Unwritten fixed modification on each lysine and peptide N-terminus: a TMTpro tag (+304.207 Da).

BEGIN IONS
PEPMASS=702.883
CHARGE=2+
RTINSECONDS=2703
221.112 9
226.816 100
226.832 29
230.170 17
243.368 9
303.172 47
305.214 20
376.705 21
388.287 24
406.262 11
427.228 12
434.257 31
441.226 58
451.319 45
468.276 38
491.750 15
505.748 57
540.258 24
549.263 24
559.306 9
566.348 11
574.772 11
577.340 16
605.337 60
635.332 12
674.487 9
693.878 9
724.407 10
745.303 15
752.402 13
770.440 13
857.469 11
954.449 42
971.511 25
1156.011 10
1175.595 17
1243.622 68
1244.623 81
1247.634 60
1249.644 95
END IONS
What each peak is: 305.21 is cleaved tag, 406.26 is a(1), 434.26 is b(1), 451.32 is y(1), 566.35 is y(2), 635.33 is b(4), 693.88 is parent-H2O²⁺, 770.44 is y(4), 857.47 is y(5), 954.45 is b(7), 971.51 is y(7)
Suggested sequence: EGGSGFDK 0.99
Explained intensity: 19% | Bonds covered: 5 of 7 | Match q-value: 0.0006 | From protein: Type II secretion system core protein G (Bd1591, Q6MMN5) | Precursor neutral mass: 1403.751 Da | Stretches of unproven order: G5-F6

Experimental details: Sample species: Bdellovibrio bacteriovorus HD100. Sample conditions: strain: HD100 and K-12 MG1655; material: cell pellet; genotype: wild type; medium: Ca/HEPES buffer. Enzyme used for proteolysis: trypsin. The instrument was Orbitrap Fusion Lumos.